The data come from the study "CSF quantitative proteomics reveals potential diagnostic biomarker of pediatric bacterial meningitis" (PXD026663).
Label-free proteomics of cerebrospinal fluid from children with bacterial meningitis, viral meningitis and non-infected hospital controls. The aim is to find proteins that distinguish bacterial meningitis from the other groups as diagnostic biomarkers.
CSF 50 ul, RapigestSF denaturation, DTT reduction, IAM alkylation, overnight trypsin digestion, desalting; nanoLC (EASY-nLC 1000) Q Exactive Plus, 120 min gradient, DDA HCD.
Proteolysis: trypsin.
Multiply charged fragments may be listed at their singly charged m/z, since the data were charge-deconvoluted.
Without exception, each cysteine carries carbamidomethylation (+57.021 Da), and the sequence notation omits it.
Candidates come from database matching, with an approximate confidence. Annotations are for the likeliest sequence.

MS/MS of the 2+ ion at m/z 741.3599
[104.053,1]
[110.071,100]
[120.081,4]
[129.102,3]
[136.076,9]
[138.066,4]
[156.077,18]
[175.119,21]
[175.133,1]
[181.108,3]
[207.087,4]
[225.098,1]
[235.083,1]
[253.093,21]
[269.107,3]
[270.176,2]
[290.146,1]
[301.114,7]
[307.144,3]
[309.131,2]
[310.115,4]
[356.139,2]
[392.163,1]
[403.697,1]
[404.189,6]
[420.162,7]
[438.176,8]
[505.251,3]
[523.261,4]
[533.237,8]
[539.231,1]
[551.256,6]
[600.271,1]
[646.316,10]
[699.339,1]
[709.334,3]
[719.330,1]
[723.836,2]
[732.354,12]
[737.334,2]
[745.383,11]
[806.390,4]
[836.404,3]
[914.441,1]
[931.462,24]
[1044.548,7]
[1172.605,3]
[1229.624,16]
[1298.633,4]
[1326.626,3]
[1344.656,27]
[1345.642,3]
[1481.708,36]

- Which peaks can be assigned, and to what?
  immonium H 110.071 | p 1481.708 | y11 1344.656 | y7 931.462 | y1 175.119 | b2 253.093 | y10 1229.624 | p-H2O²⁺ 732.354 | y6 745.383 | y5 646.316 | b4 438.176 | y4 533.237 | y8 1044.548 | b4-H2O 420.162 | N[Deamidated]GQ internal 301.114 | b5 551.256 | y3 404.189 | b3 310.115 | a5 523.261 | y9 1172.605 | b7 836.404 | b6 737.334 | y2 290.146 | b2-H2O 235.083 | b6-H2O 719.330 | a2 225.098 | y7-NH3 914.441

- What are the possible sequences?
  HN[Deamidated]GQIWVLENDR
Posterior probability: 99%